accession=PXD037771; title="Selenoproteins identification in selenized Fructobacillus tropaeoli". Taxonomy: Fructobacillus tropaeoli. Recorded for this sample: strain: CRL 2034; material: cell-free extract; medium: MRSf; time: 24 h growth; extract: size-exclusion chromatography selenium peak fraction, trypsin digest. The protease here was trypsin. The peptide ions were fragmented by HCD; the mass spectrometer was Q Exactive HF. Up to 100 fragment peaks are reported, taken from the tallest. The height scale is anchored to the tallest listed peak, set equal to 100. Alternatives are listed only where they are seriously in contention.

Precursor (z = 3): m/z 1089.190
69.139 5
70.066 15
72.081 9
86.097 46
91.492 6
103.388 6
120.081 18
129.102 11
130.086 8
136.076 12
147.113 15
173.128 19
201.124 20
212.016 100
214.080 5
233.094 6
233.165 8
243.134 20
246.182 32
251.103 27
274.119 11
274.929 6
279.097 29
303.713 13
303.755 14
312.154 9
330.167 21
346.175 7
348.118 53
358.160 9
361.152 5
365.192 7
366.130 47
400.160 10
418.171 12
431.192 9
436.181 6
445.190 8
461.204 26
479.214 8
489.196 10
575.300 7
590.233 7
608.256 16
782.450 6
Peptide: DYSLELGSGSFIPGFEDQLVGHVAGDDVDVK 0.60; other 0.40
Marked peaks: immonium P 70.066, immonium V 72.081, immonium L/I 86.097, immonium F 120.081, y1-H2O 129.102, y1-NH3 130.086, immonium Y 136.076, y1 147.113, int SL-CO 173.128, int SL 201.124, int LE 243.134, y2 246.182, a2 251.103, b2 279.097, int SLE-H2O 312.154, int SLE 330.167, b3-H2O 348.118, int GHVA 365.192, b3 366.130, int PGFE 431.192, b4-H2O 461.204, b4 479.214, y5 575.300, b5 608.256